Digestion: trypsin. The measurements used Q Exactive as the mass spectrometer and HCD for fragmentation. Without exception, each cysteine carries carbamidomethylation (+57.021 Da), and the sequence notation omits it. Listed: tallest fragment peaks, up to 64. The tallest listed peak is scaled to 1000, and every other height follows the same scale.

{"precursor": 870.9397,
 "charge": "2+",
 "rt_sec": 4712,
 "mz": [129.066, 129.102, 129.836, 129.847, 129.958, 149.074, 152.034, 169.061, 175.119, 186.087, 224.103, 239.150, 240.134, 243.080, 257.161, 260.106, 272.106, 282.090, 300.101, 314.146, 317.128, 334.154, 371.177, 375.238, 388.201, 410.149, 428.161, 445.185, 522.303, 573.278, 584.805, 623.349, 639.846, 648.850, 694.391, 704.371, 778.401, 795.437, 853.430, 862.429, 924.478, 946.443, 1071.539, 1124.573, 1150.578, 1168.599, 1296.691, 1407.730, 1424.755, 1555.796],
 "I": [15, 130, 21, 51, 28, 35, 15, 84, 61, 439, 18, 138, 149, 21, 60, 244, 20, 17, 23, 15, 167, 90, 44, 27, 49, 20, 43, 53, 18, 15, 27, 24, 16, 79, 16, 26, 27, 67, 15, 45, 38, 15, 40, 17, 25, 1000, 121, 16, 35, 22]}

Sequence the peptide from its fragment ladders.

The neutral mass calculated from the precursor m/z 870.9397 and charge 2+ is 1739.865 Da.

y series | from C-terminus | start H2O + H+ (19.018):
y1 175.119: +156.101 = R
y3 375.238: +200.119 = a gap that fits L/I + S, or T + V (order open)
y4 522.303: +147.065 = F
y5 623.349: +101.046 = T
y6 694.391: +71.042 = A
y7 795.437: +101.046 = T
y8 924.478: +129.041 = E
y9 1071.539: +147.061 = F
y10 1168.599: +97.060 = P
y11 1296.691: +128.092 = K
y12 1424.755: +128.064 = Q
y13 1555.796: +131.041 = M
Beyond the last y ion, up to the whole peptide (MH+): 185.08 = a gap that fits A + N, or G + Q (order open)

With a proton (1.007) as the starting point, the b ladder from the N-terminus reads:
b2 186.087: +185.080 = a gap that fits A + N, or G + Q (order open)
b3 317.128: +131.041 = M
b4 445.185: +128.057 = Q
b5 573.278: +128.093 = K
b 946.443: +373.165 = residues left unassigned

Reading, N- to C-terminus: [gap 185.080]MQKPFETATF[gap 200.119]R (unresolved stretches are given as masses).

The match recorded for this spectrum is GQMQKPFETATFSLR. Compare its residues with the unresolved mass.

- GQ: calculated 185.080, observed 185.080
- SL: calculated 200.116, observed 200.119
Total: 1739.866 Da calculated, 1739.865 Da from the precursor.

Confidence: 99%
Labelled peaks:
169.061	b2-NH3
175.119	y1
186.087	b2
257.161	internal-QK
260.106	internal-QM
300.101	b3-NH3
317.128	b3
375.238	y3
388.201	internal-MQK
428.161	b4-NH3
445.185	b4
522.303	y4
573.278	b5
584.805	y10++
623.349	y5
639.846	y11-H2O++
648.850	y11++
694.391	y6
704.371	y12-NH3++
778.401	y13++
795.437	y7
862.429	precursor-NH3++
924.478	y8
946.443	b8
1071.539	y9
1150.578	y10-H2O
1168.599	y10
1296.691	y11
1407.730	y12-NH3
1424.755	y12
1555.796	y13